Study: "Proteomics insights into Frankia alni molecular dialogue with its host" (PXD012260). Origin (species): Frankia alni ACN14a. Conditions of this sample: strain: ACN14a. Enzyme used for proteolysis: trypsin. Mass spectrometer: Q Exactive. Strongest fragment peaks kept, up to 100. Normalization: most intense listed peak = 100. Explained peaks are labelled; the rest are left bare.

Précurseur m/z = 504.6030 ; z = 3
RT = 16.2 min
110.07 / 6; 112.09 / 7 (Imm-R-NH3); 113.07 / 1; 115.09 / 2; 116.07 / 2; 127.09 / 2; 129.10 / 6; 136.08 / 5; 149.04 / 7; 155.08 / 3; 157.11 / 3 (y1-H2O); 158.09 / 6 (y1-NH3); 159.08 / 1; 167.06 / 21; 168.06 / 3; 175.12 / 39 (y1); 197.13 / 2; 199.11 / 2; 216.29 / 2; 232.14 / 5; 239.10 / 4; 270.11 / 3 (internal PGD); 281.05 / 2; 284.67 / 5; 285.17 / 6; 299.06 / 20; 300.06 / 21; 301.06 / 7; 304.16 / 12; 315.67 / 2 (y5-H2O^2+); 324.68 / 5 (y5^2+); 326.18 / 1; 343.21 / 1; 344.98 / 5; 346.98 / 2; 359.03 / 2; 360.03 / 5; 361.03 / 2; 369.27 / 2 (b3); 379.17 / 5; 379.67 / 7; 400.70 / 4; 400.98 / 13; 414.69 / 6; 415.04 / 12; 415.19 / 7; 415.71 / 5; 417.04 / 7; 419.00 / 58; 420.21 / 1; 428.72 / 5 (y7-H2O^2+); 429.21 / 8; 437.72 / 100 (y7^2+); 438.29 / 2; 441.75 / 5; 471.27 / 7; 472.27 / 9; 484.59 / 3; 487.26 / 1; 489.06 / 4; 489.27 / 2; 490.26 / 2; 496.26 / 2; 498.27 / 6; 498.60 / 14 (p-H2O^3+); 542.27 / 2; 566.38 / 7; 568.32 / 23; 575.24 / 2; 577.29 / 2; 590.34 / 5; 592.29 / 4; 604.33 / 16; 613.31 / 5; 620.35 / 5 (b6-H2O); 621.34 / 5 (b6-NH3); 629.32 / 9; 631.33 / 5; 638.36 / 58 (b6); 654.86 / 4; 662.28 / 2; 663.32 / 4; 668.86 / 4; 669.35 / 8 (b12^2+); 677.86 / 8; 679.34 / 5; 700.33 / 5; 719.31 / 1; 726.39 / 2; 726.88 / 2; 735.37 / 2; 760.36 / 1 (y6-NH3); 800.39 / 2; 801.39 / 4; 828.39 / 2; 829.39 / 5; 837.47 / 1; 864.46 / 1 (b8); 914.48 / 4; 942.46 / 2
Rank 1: RVIPGDPETTRDR
ID confidence: 90%
Matched intensity: 35%
From protein: LmbE-like protein (FRAAL5288, Q0RF30)
Neutral mass: 1510.787 Da
Order not shown by the fragments: R1-I3, P4-D6, P7-E8, T9-D12